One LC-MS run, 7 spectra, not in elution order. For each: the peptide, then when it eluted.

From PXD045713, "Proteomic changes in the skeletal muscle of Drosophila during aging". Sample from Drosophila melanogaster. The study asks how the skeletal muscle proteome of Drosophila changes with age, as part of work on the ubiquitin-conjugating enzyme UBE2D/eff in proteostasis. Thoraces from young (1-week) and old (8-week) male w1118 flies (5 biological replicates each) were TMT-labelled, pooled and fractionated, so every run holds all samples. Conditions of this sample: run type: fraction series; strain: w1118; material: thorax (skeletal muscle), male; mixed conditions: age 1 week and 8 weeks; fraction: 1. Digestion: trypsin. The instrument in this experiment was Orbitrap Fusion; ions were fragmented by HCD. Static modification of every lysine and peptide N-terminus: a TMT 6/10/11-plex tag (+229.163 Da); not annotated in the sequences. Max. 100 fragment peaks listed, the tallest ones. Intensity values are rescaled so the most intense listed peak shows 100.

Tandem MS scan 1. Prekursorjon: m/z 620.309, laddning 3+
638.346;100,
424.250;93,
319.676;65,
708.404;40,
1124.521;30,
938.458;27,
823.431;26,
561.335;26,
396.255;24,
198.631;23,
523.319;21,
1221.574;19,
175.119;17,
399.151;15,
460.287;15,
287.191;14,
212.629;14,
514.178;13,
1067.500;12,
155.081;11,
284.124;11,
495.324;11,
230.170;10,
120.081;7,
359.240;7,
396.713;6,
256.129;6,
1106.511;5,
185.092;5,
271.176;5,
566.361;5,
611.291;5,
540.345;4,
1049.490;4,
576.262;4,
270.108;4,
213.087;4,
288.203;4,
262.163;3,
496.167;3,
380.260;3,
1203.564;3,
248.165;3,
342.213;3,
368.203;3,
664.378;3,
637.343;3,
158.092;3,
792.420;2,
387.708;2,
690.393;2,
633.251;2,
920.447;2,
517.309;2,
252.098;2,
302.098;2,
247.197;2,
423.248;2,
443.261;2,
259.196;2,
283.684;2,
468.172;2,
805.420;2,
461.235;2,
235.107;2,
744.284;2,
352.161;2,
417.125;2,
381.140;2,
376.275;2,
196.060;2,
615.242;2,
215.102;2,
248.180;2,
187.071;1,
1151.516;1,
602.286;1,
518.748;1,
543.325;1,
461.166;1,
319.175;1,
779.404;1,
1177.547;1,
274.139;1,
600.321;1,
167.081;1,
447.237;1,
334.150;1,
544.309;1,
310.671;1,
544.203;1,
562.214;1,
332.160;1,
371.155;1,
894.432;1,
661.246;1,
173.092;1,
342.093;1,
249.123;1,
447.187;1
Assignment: GHVDPGEDDFTTALR (0.99)
Explained peaks: 120.08 is Imm-F, 155.08 is internal PG, 158.09 is y1-NH3, 173.09 is internal TA, 175.12 is y1, 185.09 is internal DP-CO, 187.07 is internal GE, 212.63 is b2 2+, 213.09 is internal DP, 215.10 is internal VD, 230.17 is cleaved tag, 249.12 is internal FT, 256.13 is internal TTA-H2O, 259.20 is a1, 262.16 is b3 2+, 270.11 is internal DPG, 271.18 is y2-NH3, 274.14 is internal TTA, 284.12 is internal PGE, 287.19 is b1, 288.20 is y2, 302.10 is internal GED, 310.67 is b4-H2O 2+, 319.68 is b4 2+, 342.21 is y3-NH3, 352.16 is internal HVD, 359.24 is y3, 368.20 is b5 2+, 387.71 is b6-H2O 2+, 396.26 is a2, 396.71 is b6 2+, 399.15 is internal DPGE, 417.13 is internal GEDD, 424.25 is b2, 443.26 is y4-NH3, 460.29 is y4, 461.24 is b7 2+, 495.32 is a3, 514.18 is internal PGEDD, 518.75 is b8 2+, 523.32 is b3, 543.33 is y5-H2O, 544.31 is y5-NH3, 561.34 is y5, 576.26 is b9 2+, 602.29 is y11-H2O 2+, 611.29 is y11 2+, 638.35 is b4, 661.25 is internal PGEDDF, 690.39 is y6-H2O, 708.40 is y6, 792.42 is b6, 805.42 is y7-H2O, 823.43 is y7, 920.45 is y8-H2O, 938.46 is y8, 1049.49 is y9-H2O, 1067.50 is y9, 1106.51 is y10-H2O, 1124.52 is y10, 1151.52 is b9, 1203.56 is y11-H2O, 1221.57 is y11
Recorded at 48.0 min

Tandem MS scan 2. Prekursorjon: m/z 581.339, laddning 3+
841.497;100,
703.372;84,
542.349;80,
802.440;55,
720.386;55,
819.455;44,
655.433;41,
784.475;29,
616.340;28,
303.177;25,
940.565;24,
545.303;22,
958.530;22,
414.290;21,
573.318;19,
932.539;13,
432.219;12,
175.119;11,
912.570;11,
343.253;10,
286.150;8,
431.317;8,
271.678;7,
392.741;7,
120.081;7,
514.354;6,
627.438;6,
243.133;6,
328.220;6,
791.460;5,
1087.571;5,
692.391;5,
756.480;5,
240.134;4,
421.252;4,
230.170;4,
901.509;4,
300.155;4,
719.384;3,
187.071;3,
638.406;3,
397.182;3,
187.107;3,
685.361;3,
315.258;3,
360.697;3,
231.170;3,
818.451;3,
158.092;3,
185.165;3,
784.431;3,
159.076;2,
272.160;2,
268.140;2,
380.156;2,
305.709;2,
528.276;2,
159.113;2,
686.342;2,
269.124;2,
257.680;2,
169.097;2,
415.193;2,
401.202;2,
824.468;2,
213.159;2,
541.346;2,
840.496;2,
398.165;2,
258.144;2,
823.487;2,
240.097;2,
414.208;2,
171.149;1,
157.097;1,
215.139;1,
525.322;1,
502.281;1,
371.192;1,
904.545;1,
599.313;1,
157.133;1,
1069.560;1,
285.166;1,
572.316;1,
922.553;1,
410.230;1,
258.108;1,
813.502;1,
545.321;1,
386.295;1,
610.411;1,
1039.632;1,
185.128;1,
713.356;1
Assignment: LAQLEGVVSALEQR (0.99)
Explained peaks: 157.10 is internal GV, 157.13 is internal AL-CO, 158.09 is y1-NH3, 159.08 is internal SA, 159.11 is internal VS-CO, 169.10 is internal VS-H2O, 175.12 is y1, 185.13 is internal AL, 187.07 is internal EG, 187.11 is internal VS, 215.14 is internal LE-CO, 230.17 is cleaved tag, 240.10 is internal EQ-H2O, 240.13 is internal VSA-H2O, 243.13 is internal LE, 258.11 is internal EQ, 258.14 is internal VSA, 272.16 is internal SAL, 285.17 is y2-H2O, 286.15 is y2-NH3, 300.16 is internal LEG, 303.18 is y2, 315.26 is a1, 343.25 is b1, 371.19 is internal QLE, 386.30 is a2, 401.20 is internal SALE, 414.21 is y3-H2O, 414.29 is b2, 415.19 is y3-NH3, 432.22 is y3, 514.35 is a3, 525.32 is b3-NH3, 528.28 is y4-NH3, 542.35 is b3, 545.30 is y4, 599.31 is y5-NH3, 616.34 is y5, 627.44 is a4, 638.41 is b4-NH3, 655.43 is b4, 685.36 is y6-H2O, 686.34 is y6-NH3, 703.37 is y6, 756.48 is a5, 784.43 is y7-H2O, 784.48 is b5, 802.44 is y7, 813.50 is a6, 823.49 is b6-H2O, 824.47 is b6-NH3, 841.50 is b6, 901.51 is y8, 912.57 is a7, 922.55 is b7-H2O, 940.57 is b7, 958.53 is y9, 1039.63 is b8, 1069.56 is y10-H2O, 1087.57 is y10
Recorded at 128.8 min

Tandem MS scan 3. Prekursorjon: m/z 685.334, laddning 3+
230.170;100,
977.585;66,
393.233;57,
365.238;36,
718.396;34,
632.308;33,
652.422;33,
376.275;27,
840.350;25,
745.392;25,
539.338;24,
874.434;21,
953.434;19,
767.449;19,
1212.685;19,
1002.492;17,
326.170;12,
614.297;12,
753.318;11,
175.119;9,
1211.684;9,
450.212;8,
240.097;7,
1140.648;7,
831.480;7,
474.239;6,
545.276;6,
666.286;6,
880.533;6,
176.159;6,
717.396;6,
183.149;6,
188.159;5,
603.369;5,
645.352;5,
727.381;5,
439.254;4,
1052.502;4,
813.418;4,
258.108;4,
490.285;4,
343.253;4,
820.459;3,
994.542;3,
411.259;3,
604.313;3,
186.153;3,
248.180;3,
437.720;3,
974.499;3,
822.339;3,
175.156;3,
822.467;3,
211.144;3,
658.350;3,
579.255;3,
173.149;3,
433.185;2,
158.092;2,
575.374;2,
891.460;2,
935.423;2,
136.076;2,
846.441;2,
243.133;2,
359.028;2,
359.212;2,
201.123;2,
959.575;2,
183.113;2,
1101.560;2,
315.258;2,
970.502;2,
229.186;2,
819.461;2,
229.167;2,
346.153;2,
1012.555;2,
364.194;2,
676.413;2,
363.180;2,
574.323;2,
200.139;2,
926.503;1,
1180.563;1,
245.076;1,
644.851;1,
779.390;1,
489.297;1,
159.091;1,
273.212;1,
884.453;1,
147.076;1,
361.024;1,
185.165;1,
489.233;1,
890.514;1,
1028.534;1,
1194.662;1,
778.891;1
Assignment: EDASIEQVLSSSESGMR (0.99)
Explained peaks: 158.09 is y1-NH3, 175.12 is y1, 230.17 is cleaved tag, 346.15 is y3-NH3, 359.21 is b1, 363.18 is y3, 433.19 is y4-NH3, 450.21 is y4, 474.24 is b2, 545.28 is b3, 579.26 is y5, 604.31 is a4, 614.30 is b4-H2O, 632.31 is b4, 666.29 is y6, 717.40 is a5, 727.38 is b5-H2O, 745.39 is b5, 753.32 is y7, 822.34 is y8-H2O, 840.35 is y8, 846.44 is a6, 874.43 is b6, 935.42 is y9-H2O, 953.43 is y9, 974.50 is a7, 1002.49 is b7, 1052.50 is y10, 1101.56 is b8, 1180.56 is y11
Recorded at 77.6 min

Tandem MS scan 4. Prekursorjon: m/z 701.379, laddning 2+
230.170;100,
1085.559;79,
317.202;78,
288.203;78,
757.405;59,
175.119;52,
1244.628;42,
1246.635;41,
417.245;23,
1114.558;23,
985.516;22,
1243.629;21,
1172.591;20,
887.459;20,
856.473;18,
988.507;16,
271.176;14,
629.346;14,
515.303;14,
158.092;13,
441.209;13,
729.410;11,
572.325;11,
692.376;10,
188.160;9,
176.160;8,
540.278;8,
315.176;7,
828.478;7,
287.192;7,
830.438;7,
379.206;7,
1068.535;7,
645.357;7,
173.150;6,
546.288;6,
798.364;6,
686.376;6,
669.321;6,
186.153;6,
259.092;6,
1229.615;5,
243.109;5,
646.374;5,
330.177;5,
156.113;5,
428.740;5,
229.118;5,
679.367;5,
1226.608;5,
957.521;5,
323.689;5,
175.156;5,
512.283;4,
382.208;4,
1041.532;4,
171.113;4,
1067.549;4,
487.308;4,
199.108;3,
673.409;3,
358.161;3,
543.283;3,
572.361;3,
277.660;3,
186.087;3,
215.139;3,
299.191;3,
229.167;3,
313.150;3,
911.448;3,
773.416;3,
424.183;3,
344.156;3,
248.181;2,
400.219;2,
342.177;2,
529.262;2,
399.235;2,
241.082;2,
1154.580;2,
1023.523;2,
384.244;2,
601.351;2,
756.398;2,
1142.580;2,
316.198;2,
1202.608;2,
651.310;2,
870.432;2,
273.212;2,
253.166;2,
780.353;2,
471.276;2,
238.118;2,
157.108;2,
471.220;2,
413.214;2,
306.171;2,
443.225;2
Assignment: SPTGGQVEELR (0.99)
Explained peaks: 157.11 is y1-H2O, 158.09 is y1-NH3, 171.11 is internal PT-CO, 175.12 is y1, 186.09 is internal GQ, 199.11 is internal PT, 229.12 is internal VE, 230.17 is cleaved tag, 241.08 is internal EE-H2O, 243.11 is internal GGQ, 259.09 is internal EE, 271.18 is y2-NH3, 288.20 is y2, 313.15 is internal PTGG, 317.20 is b1, 342.18 is internal GGQV, 344.16 is internal TGGQ, 358.16 is internal VEE, 399.24 is y3-H2O, 400.22 is y3-NH3, 417.25 is y3, 441.21 is internal PTGGQ, 487.31 is a3, 515.30 is b3, 529.26 is y4-NH3, 540.28 is internal PTGGQV, 543.28 is y10 2+, 546.29 is y4, 572.33 is b4, 601.35 is a5, 629.35 is b5, 645.36 is y5, 692.38 is p-H2O 2+, 729.41 is a6, 757.41 is b6, 773.42 is y6, 828.48 is a7, 830.44 is y7, 856.47 is b7, 870.43 is y8-NH3, 887.46 is y8, 957.52 is a8, 985.52 is b8, 988.51 is y9, 1067.55 is y10-H2O, 1068.54 is y10-NH3, 1085.56 is y10, 1114.56 is b9
Recorded at 33.0 min

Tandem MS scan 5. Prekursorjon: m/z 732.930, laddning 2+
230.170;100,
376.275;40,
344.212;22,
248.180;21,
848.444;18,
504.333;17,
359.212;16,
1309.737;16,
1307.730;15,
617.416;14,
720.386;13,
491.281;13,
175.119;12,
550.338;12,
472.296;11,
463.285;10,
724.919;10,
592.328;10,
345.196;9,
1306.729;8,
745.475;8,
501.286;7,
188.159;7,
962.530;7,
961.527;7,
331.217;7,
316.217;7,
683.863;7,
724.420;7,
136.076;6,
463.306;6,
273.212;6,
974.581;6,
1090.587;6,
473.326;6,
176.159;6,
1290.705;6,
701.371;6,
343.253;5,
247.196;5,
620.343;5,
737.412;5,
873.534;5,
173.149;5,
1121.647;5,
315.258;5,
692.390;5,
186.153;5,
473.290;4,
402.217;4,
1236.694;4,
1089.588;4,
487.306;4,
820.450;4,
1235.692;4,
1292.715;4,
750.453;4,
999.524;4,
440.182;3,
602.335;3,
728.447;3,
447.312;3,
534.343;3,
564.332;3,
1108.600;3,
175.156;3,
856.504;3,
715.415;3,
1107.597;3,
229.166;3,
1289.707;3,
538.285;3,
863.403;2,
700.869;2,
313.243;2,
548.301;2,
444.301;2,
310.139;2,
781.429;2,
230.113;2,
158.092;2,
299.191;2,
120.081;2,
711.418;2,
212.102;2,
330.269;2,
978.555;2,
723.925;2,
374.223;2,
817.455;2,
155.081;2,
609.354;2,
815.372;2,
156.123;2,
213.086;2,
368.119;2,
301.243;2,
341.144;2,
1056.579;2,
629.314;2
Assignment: NFTQQLQK (0.99)
Explained peaks: 120.08 is Imm-F, 230.17 is cleaved tag, 316.22 is a1, 344.21 is b1, 376.28 is y1, 463.29 is a2, 487.31 is y2-NH3, 491.28 is b2, 504.33 is y2, 564.33 is a3, 592.33 is b3, 617.42 is y3, 692.39 is a4, 720.39 is b4, 723.93 is p-H2O 2+, 724.42 is p-NH3 2+, 724.92 is p-NH3 2+ isotope, 728.45 is y4-NH3, 745.48 is y4, 820.45 is a5, 848.44 is b5, 856.50 is y5-NH3, 873.53 is y5, 961.53 is b6, 962.53 is b6 isotope, 974.58 is y6, 1089.59 is b7, 1121.65 is y7
Recorded at 50.2 min

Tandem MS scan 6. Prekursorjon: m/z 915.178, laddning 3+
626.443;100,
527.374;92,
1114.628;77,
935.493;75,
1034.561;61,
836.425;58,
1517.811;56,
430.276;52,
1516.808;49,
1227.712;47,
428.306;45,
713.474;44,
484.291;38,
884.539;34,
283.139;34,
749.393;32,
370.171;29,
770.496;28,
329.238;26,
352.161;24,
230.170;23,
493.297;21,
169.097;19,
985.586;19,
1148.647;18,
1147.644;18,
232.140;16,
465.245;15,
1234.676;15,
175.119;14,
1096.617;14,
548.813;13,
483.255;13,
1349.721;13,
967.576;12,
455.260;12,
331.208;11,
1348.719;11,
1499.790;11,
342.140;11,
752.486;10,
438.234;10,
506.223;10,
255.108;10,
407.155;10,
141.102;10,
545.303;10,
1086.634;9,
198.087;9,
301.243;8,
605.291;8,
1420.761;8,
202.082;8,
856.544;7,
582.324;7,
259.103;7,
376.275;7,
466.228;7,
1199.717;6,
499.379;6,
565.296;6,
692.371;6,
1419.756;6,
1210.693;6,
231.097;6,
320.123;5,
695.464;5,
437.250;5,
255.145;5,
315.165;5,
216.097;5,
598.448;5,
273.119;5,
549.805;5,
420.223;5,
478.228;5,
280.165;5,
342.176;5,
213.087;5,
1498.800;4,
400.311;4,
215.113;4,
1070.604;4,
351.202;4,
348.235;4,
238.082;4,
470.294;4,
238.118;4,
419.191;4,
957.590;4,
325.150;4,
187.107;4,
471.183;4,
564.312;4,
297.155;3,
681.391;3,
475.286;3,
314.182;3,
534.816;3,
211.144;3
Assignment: VVVVSGNTELPANSLVVSGFDVVGR (0.99)
Explained peaks: 141.10 is internal PA-CO, 169.10 is internal PA, 175.12 is y1, 187.11 is internal VS, 198.09 is internal NT-H2O, 202.08 is internal NS, 211.14 is internal LP, 213.09 is internal TE-H2O, 215.11 is y2-NH3, 216.10 is internal NT, 230.17 is cleaved tag, 231.10 is internal TE, 232.14 is y2, 255.11 is internal GNT-H2O, 259.10 is internal SGN, 273.12 is internal GNT, 283.14 is internal PAN, 297.16 is internal NSL-H2O, 301.24 is a1, 314.18 is y3-NH3, 315.17 is internal NSL, 320.12 is internal GFD, 329.24 is b1, 331.21 is y3, 370.17 is internal PANS, 400.31 is a2, 407.16 is internal SGFD, 419.19 is internal GFDV, 428.31 is b2, 430.28 is y4, 483.26 is internal PANSL, 499.38 is a3, 527.37 is b3, 545.30 is y5, 582.32 is internal PANSLV, 598.45 is a4, 626.44 is b4, 692.37 is y6, 695.46 is b5-H2O, 713.47 is b5, 749.39 is y7, 752.49 is b6-H2O, 770.50 is b6, 836.43 is y8, 856.54 is a7, 884.54 is b7, 935.49 is y9, 957.59 is a8, 967.58 is b8-H2O, 985.59 is b8, 1034.56 is y10, 1086.63 is a9, 1096.62 is b9-H2O, 1114.63 is b9, 1147.64 is y11, 1148.65 is y11 isotope, 1199.72 is a10, 1210.69 is b10-NH3, 1227.71 is b10, 1234.68 is y12, 1348.72 is y13, 1349.72 is y13 isotope, 1419.76 is y14, 1420.76 is y14 isotope, 1498.80 is y15-H2O, 1499.79 is y15-NH3, 1516.81 is y15, 1517.81 is y15 isotope
Recorded at 128.5 min

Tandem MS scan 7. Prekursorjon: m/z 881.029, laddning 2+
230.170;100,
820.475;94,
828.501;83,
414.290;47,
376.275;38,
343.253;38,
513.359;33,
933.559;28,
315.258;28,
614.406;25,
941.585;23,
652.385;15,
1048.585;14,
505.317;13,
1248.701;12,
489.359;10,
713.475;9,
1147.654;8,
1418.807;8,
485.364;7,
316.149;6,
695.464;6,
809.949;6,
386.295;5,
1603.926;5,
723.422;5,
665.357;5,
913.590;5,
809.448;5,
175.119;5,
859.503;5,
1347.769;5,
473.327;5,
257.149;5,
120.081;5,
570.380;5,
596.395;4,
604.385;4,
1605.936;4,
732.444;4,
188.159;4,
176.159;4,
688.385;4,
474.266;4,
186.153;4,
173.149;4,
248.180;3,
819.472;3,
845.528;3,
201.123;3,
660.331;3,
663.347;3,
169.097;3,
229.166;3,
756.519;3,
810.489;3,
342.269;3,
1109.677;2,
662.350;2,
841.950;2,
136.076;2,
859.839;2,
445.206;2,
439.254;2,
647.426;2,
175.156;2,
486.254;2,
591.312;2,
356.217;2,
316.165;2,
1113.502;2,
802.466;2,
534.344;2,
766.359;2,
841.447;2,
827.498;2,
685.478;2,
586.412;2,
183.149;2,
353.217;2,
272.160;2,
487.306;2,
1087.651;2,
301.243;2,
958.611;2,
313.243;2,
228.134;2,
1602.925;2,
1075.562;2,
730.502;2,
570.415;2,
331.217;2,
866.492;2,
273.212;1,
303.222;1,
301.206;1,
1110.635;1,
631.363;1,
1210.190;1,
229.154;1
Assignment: IAVTVDIPAFEK (0.99)
Explained peaks: 120.08 is Imm-F, 169.10 is internal PA, 201.12 is internal VT, 230.17 is cleaved tag, 272.16 is internal AVT, 315.26 is a1, 316.15 is internal TVD, 316.17 is internal PAF, 343.25 is b1, 376.28 is y1, 386.30 is a2, 414.29 is b2, 445.21 is internal PAFE, 485.36 is a3, 487.31 is y2-H2O, 505.32 is y2, 513.36 is b3, 586.41 is a4, 596.40 is b4-H2O, 614.41 is b4, 652.39 is y3, 685.48 is a5, 695.46 is b5-H2O, 713.48 is b5, 723.42 is y4, 802.47 is y5-H2O, 810.49 is b6-H2O, 820.48 is y5, 828.50 is b6, 913.59 is a7, 933.56 is y6, 941.59 is b7, 1048.59 is y7, 1109.68 is b9, 1147.65 is y8, 1248.70 is y9, 1347.77 is y10, 1418.81 is y11
Recorded at 118.9 min